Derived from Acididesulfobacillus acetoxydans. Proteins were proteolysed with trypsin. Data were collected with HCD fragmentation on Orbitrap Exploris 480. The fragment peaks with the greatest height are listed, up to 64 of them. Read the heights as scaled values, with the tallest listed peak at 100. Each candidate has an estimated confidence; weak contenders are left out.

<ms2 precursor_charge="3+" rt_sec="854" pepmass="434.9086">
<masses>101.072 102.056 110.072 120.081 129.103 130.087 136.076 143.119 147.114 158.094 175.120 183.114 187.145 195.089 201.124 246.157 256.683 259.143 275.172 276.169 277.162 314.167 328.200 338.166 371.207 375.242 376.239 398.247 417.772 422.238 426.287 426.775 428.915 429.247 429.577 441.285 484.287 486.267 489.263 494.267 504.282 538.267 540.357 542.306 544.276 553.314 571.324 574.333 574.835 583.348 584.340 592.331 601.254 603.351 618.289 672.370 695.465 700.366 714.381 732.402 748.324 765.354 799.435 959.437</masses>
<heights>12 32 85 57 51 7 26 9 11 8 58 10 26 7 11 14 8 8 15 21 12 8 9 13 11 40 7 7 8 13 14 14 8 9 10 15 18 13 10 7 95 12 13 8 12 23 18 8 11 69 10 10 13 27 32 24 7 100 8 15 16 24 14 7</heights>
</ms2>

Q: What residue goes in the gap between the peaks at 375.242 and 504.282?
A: Peak-to-peak difference 129.040; matches glutamate (E), residue mass 129.043.

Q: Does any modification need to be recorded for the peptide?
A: No, none.

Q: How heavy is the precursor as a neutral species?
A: Using (m/z − 1.00728) × 3, the mass is 1301.704 Da.

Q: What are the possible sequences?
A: VRDLSEVEVTR - confident

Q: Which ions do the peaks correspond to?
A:
- b6, 700.37
- y4, 504.28
- y1, 175.12
- b2-NH3(2+), 120.08
- y3, 375.24
- immonium E, 102.06
- y5, 603.35
- a6, 672.37
- b5-H2O, 553.31
- y2, 276.17
- b4, 484.29
- b5, 571.32
- y6, 732.40
- b7, 799.44
- y4-H2O, 486.27
- b5-H2O(2+), 277.16
- b3, 371.21
- y2-NH3, 259.14
- y1-NH3, 158.09
- y6-H2O, 714.38
Looks chimeric with: AKQIVFNEEAR, charge 3, m/z 435.57; its peaks: y2 246.16, b3 328.20, b4 441.29, b5 540.36, y5 618.29, y6 765.35